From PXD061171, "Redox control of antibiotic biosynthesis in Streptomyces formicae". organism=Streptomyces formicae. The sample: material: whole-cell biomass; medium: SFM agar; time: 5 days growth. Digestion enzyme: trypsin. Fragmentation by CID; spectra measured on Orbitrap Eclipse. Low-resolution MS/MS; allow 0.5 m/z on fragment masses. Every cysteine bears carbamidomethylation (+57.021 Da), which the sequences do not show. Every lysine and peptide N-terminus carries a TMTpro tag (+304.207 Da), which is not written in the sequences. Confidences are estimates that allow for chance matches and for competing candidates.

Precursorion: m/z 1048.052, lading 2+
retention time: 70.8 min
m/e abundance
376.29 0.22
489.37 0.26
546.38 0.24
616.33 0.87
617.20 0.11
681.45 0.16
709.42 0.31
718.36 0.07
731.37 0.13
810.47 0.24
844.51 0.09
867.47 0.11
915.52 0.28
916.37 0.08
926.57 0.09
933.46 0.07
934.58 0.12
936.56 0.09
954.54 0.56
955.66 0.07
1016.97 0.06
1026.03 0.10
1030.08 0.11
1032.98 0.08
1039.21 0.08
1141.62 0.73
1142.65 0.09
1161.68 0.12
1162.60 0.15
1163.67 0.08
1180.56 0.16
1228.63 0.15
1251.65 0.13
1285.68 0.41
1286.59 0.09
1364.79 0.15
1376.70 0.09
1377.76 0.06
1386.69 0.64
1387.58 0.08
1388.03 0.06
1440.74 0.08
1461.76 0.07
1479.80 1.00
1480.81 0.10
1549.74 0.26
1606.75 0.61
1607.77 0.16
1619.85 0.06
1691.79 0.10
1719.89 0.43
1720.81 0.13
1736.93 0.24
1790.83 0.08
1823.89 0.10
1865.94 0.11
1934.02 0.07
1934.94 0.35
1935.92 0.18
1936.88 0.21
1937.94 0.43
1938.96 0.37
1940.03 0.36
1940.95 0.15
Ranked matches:
- ALGYTGSPEALDSAVSPR, very strong
Molecular formula: C85[13C]7H148N22[15N]2O31; Bonds covered: 13 of 17; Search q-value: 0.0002; Protein match: DNA integrity scanning protein DisA (disA, A0A291QDF0); Position in protein: 289-306; Organism: Streptomyces formicae
What each peak is:
1479.80 b12
616.33 y6
1141.62 y11
1386.69 y14
1606.75 y16
954.54 b7
1719.89 y17
1285.68 y13
709.42 b4
915.52 y9
1549.74 y15
489.37 b2
810.47 b5
1736.93 b15
546.38 b3
376.29 b1
681.45 a4
1607.77 y16 13C
1180.56 b9
1162.60 b9-H2O
1228.63 y12
1364.79 b11
1251.65 b10
731.37 y7
1720.81 y17 13C
617.20 y6 13C
867.47 b6
1480.81 b12 13C
1823.89 b16
1142.65 y11 13C
1286.59 y13 13C
844.51 y8
936.56 b7-H2O
926.57 a7
1387.58 y14 13C
1163.67 b9-H2O 13C
1039.21 precursor-H2O^2
916.37 y9 13C
1461.76 b12-H2O
955.66 b7 13C
1619.85 b14-H2O